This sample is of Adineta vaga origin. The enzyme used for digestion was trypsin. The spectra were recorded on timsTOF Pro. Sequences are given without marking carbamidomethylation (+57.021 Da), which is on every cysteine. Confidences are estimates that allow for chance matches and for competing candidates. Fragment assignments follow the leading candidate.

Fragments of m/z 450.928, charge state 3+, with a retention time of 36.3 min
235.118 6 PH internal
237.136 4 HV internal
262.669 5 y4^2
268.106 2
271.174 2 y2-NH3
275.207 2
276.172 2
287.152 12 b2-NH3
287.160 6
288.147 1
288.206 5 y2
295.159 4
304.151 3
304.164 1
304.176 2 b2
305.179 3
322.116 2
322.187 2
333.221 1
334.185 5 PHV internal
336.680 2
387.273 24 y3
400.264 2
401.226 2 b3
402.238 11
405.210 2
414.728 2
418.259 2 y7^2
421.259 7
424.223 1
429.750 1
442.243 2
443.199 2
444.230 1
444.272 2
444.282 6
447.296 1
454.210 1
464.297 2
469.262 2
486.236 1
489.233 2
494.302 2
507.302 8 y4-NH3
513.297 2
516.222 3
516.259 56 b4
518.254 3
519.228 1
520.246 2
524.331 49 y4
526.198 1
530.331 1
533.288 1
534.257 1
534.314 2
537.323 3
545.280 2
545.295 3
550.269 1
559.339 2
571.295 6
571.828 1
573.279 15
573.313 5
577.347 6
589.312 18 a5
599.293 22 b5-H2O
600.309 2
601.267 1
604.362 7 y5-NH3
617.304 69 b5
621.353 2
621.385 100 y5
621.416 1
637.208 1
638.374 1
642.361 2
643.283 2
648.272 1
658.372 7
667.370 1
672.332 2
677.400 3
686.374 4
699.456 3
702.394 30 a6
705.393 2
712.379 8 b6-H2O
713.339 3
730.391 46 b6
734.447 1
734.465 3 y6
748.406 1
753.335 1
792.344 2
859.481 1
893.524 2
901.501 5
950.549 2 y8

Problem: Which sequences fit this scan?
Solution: FRPDTLPHVIR (99%)

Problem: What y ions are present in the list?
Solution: y2, y3, y4, y5, y6, y7 and y8.

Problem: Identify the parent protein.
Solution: Uncharacterized protein (XAT740_LOCUS6931, A0A813XWQ6, Adineta ricciae), residues 482 to 492; it is shared, with other genes numbering 5.

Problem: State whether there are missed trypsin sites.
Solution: None present.

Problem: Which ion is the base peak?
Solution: You are looking at y5 at m/z 621.385, which corresponds to the last 5 residues (PHVIR), charge 1+.